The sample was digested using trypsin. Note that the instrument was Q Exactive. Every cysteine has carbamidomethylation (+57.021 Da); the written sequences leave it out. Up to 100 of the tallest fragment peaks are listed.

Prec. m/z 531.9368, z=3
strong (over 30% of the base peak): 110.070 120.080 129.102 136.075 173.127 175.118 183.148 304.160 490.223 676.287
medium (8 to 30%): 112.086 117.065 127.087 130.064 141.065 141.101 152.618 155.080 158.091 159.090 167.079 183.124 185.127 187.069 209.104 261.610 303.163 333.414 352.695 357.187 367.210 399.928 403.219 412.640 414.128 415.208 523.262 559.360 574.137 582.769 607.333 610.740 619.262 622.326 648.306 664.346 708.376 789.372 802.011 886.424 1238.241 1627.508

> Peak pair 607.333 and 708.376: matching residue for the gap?
The two peaks differ by 101.043; this matches threonine (T), residue mass 101.048.

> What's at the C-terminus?
That is arginine (R).

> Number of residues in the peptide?
14 residues in total.

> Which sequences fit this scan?
LWHAVTPLGEGEER [99%]

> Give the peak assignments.
m/z 676.287: y6
m/z 175.118: y1
m/z 490.223: y4
m/z 110.070: immonium H
m/z 304.160: y2
m/z 886.424: y8
m/z 159.090: immonium W
m/z 789.372: y7
m/z 619.262: y5
m/z 403.219: b7 2+
m/z 708.376: b6
m/z 607.333: b5
m/z 158.091: y1-NH3
m/z 112.086: immonium R-NH3

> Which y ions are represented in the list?
y1, y2, y4, y5, y6, y7 and y8.

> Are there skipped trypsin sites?
No site was missed.

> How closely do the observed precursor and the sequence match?
Theoretical m/z 531.9388; mass error -3.8 ppm.